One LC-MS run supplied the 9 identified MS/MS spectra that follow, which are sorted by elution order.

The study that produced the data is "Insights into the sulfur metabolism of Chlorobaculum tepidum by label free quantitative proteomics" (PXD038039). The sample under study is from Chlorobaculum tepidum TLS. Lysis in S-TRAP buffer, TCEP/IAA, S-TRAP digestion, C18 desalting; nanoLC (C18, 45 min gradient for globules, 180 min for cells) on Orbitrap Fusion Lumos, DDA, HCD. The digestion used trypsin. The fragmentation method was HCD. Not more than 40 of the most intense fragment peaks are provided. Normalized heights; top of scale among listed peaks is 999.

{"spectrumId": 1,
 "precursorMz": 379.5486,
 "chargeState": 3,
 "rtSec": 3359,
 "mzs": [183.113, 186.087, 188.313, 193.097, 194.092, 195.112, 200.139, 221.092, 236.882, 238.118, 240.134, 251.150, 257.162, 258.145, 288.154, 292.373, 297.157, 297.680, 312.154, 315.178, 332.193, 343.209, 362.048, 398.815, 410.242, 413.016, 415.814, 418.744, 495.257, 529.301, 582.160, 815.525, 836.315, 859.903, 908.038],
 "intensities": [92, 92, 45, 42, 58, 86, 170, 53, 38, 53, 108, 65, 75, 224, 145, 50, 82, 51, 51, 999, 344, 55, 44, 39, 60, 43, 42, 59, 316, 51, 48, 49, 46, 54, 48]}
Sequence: AKVTELYGQK - 0.90
Precursor mass error: +0.2 ppm
From protein: Triosephosphate isomerase (tpiA, Q8KCH7)
Protein positions: 186-195
Peak identities:
ion	m/z
b2-NH3	183.113
b2	200.139
y2-H2O	257.162
y2-NH3	258.145
y3	332.193
y4	495.257
b5	529.301

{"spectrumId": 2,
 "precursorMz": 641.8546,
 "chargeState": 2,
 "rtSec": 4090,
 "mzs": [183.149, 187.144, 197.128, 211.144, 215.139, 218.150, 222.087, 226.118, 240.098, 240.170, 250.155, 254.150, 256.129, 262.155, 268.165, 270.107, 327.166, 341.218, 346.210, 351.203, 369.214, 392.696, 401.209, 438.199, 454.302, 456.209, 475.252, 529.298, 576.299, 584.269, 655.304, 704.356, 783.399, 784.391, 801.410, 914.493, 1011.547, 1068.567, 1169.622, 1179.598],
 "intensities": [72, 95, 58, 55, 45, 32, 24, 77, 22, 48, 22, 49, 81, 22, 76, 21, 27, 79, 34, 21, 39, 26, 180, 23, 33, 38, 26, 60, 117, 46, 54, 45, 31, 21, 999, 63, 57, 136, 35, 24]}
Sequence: LTGPLPQTEQAK - 0.99
Precursor mass error: +1.4 ppm
From protein: Peptide ABC transporter, periplasmic peptide-binding protein, putative (CT1420, Q8KCJ8)
Protein positions: 512-523
Peak identities:
ion	m/z
int. PL-CO	183.149
a2	187.144
b2-H2O	197.128
int. PL	211.144
b2	215.139
y2	218.150
int. PQ	226.118
b3-H2O	254.150
int. TGP	256.129
int. GPL	268.165
int. PQT	327.166
a4	341.218
y3	346.210
b4-H2O	351.203
b4	369.214
y7-NH3++	392.696
y7++	401.209
int. PQTE	456.209
y4	475.252
y5	576.299
int. PQTEQ	584.269
int. PQTEQA	655.304
y6	704.356
y7-H2O	783.399
y7	801.410
y8	914.493
y9	1011.547
y10	1068.567
y11	1169.622

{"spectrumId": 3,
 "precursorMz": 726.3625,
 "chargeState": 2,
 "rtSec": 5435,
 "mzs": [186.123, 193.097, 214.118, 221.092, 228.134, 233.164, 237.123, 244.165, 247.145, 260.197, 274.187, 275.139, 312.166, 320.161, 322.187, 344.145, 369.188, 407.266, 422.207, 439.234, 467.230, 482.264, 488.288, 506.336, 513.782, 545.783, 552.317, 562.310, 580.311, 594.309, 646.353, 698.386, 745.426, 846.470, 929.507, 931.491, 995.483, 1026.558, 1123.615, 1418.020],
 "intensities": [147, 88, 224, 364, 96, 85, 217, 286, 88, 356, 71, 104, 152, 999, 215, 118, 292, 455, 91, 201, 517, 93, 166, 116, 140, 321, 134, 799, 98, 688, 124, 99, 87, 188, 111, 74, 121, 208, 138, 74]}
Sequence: TYPPM[Oxidation]TVSELAAR - 0.90
Precursor mass error: -1.5 ppm
From protein: site-specific DNA-methyltransferase (adenine-specific) (CT1159, Q8KD95)
Protein positions: 196-208
Peak identities:
ion	m/z
a2	237.123
y10-CH4SO++	513.782
y10++	545.783
y11-CH4SO++	562.310
y11++	594.309
y6	646.353
y7	745.426
y8	846.470
y9-CH4SO	929.507
y10-CH4SO	1026.558
y11-CH4SO	1123.615

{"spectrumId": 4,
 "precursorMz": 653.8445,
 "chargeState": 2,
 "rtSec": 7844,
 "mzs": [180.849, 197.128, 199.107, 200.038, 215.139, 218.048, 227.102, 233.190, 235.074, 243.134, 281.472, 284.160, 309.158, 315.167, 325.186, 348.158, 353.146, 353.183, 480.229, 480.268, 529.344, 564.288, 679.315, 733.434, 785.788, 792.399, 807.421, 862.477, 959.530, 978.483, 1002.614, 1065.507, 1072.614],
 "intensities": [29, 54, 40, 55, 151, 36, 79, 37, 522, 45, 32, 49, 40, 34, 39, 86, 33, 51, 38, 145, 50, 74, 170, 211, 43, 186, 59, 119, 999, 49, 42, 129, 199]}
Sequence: SM[Oxidation]LPEGFGAIIR - 0.90
Precursor mass error: -0.5 ppm
From protein: Ribonuclease G (cafA, Q8KAA6)
Protein positions: 218-229
Peak identities:
ion	m/z
int. PE-CO	199.107
int. PE	227.102
b2	235.074
b3-CH4SO	284.160
b3	348.158
y9++	480.268
y5	529.344
y7	733.434
y8	862.477
y9	959.530
y10	1072.614

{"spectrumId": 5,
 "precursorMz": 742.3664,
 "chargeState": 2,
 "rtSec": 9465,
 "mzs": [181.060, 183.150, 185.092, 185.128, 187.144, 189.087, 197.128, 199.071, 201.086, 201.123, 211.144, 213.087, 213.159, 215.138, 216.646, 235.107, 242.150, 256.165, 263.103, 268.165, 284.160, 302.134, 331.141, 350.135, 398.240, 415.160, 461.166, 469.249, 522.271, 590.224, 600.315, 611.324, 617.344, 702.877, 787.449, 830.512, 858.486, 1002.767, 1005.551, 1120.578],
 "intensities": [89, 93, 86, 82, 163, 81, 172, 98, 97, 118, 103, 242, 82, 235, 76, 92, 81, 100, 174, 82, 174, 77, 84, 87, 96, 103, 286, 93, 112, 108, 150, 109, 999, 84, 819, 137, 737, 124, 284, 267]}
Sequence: ESFDFAGIPITMR - 0.90
Precursor mass error: +0.4 ppm
From protein: GTPase Der (der, Q8KBK3)
Protein positions: 421-433
Peak identities:
ion	m/z
int. IP-CO	183.150
int. IT-CO	187.144
a2	189.087
int. IT-H2O	197.128
b2-H2O	199.071
int. IP	211.144
int. IT	215.138
int. SF	235.107
int. AGI	242.150
int. FD	263.103
int. GIP	268.165
int. SFD	350.135
b4-H2O	461.166
y5-NH3	600.315
y5	617.344
y7	787.449
y8	858.486
y9	1005.551
y10	1120.578

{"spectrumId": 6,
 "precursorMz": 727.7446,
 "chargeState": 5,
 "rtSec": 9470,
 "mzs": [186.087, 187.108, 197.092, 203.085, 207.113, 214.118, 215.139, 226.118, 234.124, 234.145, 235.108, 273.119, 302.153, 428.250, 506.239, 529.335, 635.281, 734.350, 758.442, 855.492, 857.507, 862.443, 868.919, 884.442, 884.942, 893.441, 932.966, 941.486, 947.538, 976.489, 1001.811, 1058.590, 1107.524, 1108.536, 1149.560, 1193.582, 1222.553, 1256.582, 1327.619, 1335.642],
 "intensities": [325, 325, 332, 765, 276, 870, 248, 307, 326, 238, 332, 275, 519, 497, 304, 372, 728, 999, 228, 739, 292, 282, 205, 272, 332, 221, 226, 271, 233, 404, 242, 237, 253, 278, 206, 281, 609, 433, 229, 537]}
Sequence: VNFSGQFFDAHSYGVDKETGIIDMNKVEEMAR - 0.90
Precursor mass error: -0.1 ppm
From protein: Serine hydroxymethyltransferase (glyA, Q8KC36)
Protein positions: 131-162
Peak identities:
ion	m/z
b2-NH3	197.092
b2	214.118
int. SGQ	273.119
y4	506.239
y5	635.281
y6	734.350
y7	862.443
y8	976.489
y9	1107.524
y9 M+1	1108.536
y20++	1149.560
y10	1222.553
y11	1335.642

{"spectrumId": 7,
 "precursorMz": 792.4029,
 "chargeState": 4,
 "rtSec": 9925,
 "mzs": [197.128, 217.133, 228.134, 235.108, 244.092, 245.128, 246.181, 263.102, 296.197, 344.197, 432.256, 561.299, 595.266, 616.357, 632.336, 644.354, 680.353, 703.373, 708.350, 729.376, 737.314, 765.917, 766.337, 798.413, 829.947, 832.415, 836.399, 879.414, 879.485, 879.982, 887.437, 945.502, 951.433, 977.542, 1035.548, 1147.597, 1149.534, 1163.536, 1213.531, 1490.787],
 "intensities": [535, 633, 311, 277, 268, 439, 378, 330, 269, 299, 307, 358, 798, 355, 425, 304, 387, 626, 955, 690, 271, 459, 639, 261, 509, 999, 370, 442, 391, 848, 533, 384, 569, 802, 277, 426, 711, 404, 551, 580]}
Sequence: RM[Oxidation]SFGIQDFDPVVQAEINRPQSFELVK - 0.90
Precursor mass error: -2.9 ppm
From protein: Coproporphyrinogen-III oxidase (hemN, Q8KFF5)
Protein positions: 170-196
Peak identities:
ion	m/z
y2	246.181
int. PVV	296.197
b5	595.266
b6-CH4SO	644.354
a6	680.353
b6	708.350
y13++	765.917
y14++	829.947
y15++	879.485
b8-CH4SO	887.437
b8	951.433
y17++	977.542
b10-CH4SO	1149.534
b10	1213.531

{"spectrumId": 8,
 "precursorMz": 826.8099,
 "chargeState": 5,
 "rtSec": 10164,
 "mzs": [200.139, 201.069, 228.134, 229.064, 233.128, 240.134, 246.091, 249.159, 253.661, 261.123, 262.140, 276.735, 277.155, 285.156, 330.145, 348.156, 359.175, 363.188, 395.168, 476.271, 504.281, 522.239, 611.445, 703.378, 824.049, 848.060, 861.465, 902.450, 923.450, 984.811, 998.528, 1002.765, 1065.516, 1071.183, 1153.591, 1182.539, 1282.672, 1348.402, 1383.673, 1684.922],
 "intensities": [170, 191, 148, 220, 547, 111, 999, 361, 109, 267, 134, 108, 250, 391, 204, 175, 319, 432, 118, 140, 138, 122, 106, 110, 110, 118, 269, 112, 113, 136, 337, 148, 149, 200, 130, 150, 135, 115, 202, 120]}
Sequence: MNIYIGNLPYSVTDEDLRDKFSEFGQVHSANIITDK - 0.90
Precursor mass error: +0.7 ppm
From protein: RNA-binding protein (CT0132, Q8KG36)
Protein positions: 1-36
Peak identities:
ion	m/z
int. NI-CO	200.139
int. NI	228.134
b2-NH3	229.064
int. PY-CO	233.128
b2	246.091
int. IY-CO	249.159
int. PY	261.123
y2	262.140
int. IY	277.155
int. IGN	285.156
int. PYS-H2O	330.145
int. PYS	348.156
b3	359.175
y3	363.188
y4	476.271
int. NIYI	504.281
b4	522.239
y8	861.465
b8-NH3	902.450
y9	998.528
y28+++	1071.183
y12	1282.672

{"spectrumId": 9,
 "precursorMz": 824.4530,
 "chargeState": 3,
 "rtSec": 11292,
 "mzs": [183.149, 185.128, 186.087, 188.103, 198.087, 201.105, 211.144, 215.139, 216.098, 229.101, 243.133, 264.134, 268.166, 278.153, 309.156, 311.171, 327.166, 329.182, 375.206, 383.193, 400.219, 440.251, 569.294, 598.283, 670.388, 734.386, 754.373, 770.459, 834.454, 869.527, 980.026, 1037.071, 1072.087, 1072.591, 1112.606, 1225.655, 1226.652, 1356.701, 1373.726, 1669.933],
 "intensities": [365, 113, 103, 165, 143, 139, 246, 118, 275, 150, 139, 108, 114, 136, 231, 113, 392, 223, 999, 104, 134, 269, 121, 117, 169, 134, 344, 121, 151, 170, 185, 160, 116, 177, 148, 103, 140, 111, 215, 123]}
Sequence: NTLALDLTEDVRETLLLSVPMK - 0.90
Precursor mass error: +0.8 ppm
From protein: DUF177 domain-containing protein (CT2111, Q8KAP5)
Protein positions: 115-136
Peak identities:
ion	m/z
a2	188.103
b2-H2O	198.087
b2	216.098
y2	278.153
b3-H2O	311.171
b3	329.182
y3	375.206
b4-NH3	383.193
b4	400.219
y17++	980.026
y19++	1072.087
y19++ M+1	1072.591